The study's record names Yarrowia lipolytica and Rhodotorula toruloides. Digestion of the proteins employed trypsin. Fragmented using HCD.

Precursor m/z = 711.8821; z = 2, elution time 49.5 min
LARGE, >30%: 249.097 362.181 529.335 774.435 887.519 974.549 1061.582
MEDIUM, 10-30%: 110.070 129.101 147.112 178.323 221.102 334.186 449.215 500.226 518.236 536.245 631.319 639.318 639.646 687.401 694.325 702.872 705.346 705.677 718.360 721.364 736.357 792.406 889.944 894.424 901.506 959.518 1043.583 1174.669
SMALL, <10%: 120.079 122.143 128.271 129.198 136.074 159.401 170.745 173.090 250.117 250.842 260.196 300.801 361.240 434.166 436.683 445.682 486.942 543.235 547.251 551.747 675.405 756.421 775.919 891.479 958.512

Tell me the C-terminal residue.
Lysine, i.e. K.

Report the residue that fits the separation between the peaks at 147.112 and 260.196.
The match is leucine or isoleucine (L/I): gap 113.084, residue mass 113.084.

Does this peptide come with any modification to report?
Yes - cyclisation to pyroglutamate on the N-terminus.

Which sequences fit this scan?
[-17.0265]-QHISSLSGTPATLK [almost certain, 99%]

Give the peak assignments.
- 147.112: y1
- 260.196: y2
- 361.240: y3
- 529.335: y5
- 687.401: y7
- 774.435: y8
- 887.519: y9
- 974.549: y10
- 1061.582: y11
- 1174.669: y12
- 249.097: b2
- 362.181: b3
- 449.215: b4
- 536.245: b5
- 736.357: b7
- 894.424: b9
- 129.101: y1-H2O
- 756.421: y8-H2O
- 1043.583: y11-H2O
- 518.236: b5-H2O
- 631.319: b6-H2O
- 718.360: b7-H2O
- 221.102: a2
- 334.186: a3
- 702.872: precursor-H2O²⁺
- 173.090: internal AT
- 110.070: imm. H

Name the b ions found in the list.
b2, b3, b4, b5, b7 and b9.